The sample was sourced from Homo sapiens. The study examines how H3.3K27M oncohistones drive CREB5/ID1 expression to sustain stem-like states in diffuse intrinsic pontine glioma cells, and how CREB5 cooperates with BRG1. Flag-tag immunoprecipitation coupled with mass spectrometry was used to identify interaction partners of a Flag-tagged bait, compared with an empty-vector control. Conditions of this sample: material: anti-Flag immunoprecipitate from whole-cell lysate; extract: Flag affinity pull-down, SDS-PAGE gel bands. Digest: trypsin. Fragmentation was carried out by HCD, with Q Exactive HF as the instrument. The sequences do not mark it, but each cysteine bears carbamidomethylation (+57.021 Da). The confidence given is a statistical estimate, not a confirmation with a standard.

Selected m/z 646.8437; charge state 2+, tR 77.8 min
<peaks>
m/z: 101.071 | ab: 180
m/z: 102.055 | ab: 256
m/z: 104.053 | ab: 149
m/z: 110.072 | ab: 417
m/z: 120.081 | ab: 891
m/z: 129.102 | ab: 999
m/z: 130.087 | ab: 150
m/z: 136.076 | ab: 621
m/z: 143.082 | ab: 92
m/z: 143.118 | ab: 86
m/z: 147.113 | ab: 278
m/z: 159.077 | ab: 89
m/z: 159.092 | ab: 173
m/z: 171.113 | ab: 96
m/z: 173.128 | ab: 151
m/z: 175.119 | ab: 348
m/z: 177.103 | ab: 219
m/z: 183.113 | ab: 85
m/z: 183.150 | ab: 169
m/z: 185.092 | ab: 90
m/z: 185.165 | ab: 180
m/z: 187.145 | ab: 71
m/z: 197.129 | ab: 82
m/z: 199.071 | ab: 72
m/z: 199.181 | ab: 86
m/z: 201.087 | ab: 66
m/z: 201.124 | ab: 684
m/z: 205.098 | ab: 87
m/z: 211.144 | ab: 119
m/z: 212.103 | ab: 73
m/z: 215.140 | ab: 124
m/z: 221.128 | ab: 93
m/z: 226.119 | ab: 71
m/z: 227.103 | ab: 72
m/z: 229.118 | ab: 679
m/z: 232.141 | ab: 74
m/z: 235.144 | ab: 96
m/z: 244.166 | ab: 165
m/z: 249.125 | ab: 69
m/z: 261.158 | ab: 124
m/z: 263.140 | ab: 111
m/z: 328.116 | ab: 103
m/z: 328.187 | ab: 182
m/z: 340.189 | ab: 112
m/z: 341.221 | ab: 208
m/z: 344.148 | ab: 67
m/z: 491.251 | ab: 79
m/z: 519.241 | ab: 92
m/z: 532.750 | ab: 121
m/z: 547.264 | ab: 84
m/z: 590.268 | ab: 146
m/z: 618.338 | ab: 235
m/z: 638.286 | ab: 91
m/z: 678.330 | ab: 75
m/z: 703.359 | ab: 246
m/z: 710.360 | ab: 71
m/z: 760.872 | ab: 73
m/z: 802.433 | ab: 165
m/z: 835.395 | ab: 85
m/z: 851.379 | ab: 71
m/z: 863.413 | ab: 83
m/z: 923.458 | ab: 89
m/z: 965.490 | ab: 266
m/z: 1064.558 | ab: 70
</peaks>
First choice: DLVYVLAEENK
Assignment confidence: near certain
PTMs: none
Monoisotopic mass: 1291.6660 Da
Share of listed intensity explained: 44%
Backbone bonds with an ion: 8 of 10
Protein: Breast cancer type 2 susceptibility protein (BRCA2, P51587)
Protein's organism: Homo sapiens
Annotated peaks:
- 147.113: y1
- 261.158: y2
- 519.241: y4
- 590.268: y5
- 703.359: y6
- 802.433: y7
- 965.490: y8
- 1064.558: y9
- 229.118: b2
- 328.187: b3
- 491.251: b4
- 129.102: y1-H2O
- 130.087: y1-NH3
- 201.124: a2
- 102.055: E immonium
- 136.076: Y immonium